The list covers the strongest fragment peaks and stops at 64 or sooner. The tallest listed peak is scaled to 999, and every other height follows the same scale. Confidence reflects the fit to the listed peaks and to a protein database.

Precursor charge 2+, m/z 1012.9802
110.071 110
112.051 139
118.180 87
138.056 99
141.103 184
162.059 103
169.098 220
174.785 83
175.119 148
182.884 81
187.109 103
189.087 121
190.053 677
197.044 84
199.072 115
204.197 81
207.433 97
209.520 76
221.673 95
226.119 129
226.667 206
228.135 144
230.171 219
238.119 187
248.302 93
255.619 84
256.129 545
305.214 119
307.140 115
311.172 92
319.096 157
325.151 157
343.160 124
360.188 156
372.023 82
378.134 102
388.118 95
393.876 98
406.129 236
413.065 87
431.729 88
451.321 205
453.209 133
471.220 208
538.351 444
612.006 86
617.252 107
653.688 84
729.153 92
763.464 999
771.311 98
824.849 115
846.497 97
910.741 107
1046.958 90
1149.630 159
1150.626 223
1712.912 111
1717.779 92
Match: (ac)-M(ox)ESPASSQPASMPQSK(tmtpro) (prob. 0.90)
Modified residues: acetylation on the N-terminus, oxidation on M1 and a TMTpro tag on K16; Share of listed intensity explained: 48%; Bond coverage: 7 of 15; Species: Homo sapiens
Peak identities:
110.071 110 n/a
112.051 139 n/a
118.180 87 n/a
138.056 99 n/a
141.103 184 n/a
162.059 103 a1
169.098 220 n/a
174.785 83 n/a
175.119 148 n/a
182.884 81 n/a
187.109 103 n/a
189.087 121 n/a
190.053 677 b1
197.044 84 n/a
199.072 115 n/a
204.197 81 n/a
207.433 97 n/a
209.520 76 n/a
221.673 95 n/a
226.119 129 n/a
226.667 206 n/a
228.135 144 n/a
230.171 219 n/a
238.119 187 int SPA-H2O
248.302 93 n/a
255.619 84 n/a
256.129 545 int SPA
305.214 119 whole tag
307.140 115 n/a
311.172 92 n/a
319.096 157 b2
325.151 157 n/a
343.160 124 int SPAS
360.188 156 n/a
372.023 82 n/a
378.134 102 a3
388.118 95 b3-H2O
393.876 98 n/a
406.129 236 b3
413.065 87 n/a
431.729 88 n/a
451.321 205 y1
453.209 133 n/a
471.220 208 int PASSQ
538.351 444 y2
612.006 86 n/a
617.252 107 n/a
653.688 84 n/a
729.153 92 n/a
763.464 999 y4
771.311 98 n/a
824.849 115 n/a
846.497 97 n/a
910.741 107 n/a
1046.958 90 n/a
1149.630 159 y8
1150.626 223 y8+i
1712.912 111 n/a
1717.779 92 n/a

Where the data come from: The sample was obtained from Homo sapiens. The sample: strain: LNCaP; material: nuclear lysate. Digest: trypsin. Recorded with HCD fragmentation (instrument: Orbitrap Exploris 480).